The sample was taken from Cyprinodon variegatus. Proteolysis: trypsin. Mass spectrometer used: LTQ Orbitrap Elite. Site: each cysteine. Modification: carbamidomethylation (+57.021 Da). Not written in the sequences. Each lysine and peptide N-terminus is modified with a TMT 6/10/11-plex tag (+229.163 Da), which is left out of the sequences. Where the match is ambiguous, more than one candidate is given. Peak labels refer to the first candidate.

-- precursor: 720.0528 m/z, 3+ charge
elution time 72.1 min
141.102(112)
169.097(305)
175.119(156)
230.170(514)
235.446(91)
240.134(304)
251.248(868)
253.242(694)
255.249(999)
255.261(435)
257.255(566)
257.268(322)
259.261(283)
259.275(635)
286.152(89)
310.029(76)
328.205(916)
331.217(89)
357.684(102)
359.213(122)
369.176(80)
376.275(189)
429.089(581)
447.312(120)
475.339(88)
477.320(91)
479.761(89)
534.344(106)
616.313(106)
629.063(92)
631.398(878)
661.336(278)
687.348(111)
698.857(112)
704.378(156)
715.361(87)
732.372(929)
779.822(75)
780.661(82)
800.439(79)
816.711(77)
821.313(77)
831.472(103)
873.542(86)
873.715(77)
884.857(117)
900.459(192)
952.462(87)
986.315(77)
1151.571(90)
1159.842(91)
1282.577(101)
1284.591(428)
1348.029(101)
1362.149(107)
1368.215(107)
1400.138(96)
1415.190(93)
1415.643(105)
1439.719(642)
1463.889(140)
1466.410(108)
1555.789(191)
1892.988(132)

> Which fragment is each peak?
376.275 y1, 447.312 y2, 534.344 y3, 631.398 y4, 831.472 y6, 359.213 b1, 661.336 b5, 732.372 b6, 900.459 b8, 331.217 a1, 704.378 a6, 230.170 tag ion

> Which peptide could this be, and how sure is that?
1. EAGSSAPAATSPAAEPSAK: near certain, 99%

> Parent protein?
Adenosylhomocysteinase like 2b (A0A3Q2FSZ7), residues 46 to 64.

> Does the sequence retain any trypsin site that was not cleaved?
The peptide contains none.